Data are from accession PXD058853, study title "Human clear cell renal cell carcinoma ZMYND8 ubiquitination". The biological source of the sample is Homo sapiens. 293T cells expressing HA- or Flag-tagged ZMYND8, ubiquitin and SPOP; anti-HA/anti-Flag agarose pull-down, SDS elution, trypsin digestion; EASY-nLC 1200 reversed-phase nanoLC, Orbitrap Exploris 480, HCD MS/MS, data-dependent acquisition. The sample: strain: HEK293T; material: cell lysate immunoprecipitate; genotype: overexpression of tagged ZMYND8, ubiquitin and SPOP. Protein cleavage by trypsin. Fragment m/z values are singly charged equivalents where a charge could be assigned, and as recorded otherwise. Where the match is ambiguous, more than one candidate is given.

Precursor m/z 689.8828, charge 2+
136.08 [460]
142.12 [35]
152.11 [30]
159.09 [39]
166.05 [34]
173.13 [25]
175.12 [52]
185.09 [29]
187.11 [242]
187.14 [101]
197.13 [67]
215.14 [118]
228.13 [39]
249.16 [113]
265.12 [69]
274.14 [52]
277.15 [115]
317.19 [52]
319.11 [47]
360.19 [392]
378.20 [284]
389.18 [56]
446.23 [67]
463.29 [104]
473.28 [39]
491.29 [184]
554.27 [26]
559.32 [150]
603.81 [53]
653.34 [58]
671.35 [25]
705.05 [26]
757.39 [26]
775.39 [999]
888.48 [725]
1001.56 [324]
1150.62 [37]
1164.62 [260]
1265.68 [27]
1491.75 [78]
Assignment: LTYLISELEAAR [near certain]
Modified residues: none; Monoisotopic mass: 1377.7504 Da; Mass error: +0.5 ppm; Matched intensity: 84%; Bond coverage: 9 of 11; Source protein: Protein FAM98A (FAM98A, Q8NCA5); Specificity: one end was not made by the enzyme; Order not shown by the fragments: S6-E7
What each peak is: Y immonium = 136.08, y1 = 175.12, a2 = 187.14, b2-H2O = 197.13, b2 = 215.14, internal YL-CO = 249.16, internal TY = 265.12, internal YL = 277.15, y3 = 317.19, b3-H2O = 360.19, b3 = 378.20, y4 = 446.23, a4 = 463.29, b4-H2O = 473.28, b4 = 491.29, y5 = 559.32, y7-H2O = 757.39, y7 = 775.39, y8 = 888.48, y9 = 1001.56, y10 = 1164.62, y11 = 1265.68